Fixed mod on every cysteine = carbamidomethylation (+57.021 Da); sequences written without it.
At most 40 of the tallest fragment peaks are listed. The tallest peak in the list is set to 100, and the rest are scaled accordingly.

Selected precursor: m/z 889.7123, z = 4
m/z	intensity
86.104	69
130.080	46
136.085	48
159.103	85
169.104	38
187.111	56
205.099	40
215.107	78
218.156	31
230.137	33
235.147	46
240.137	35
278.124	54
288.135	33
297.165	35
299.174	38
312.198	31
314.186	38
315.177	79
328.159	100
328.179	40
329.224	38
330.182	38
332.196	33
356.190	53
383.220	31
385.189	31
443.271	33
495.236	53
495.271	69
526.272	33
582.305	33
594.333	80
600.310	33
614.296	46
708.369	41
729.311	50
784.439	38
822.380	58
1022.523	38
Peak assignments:
y3 +NAK 332.196
y5 +VY 594.333
y6 +N 708.369
y9 +TVN 1022.523
Plausible peptides:
* LSVGLFGGIALAGTSWLNSEYVNLATVNNVYNAK - toss-up

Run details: The sample: organism: Helicobacter pylori. Protease for the digest: trypsin.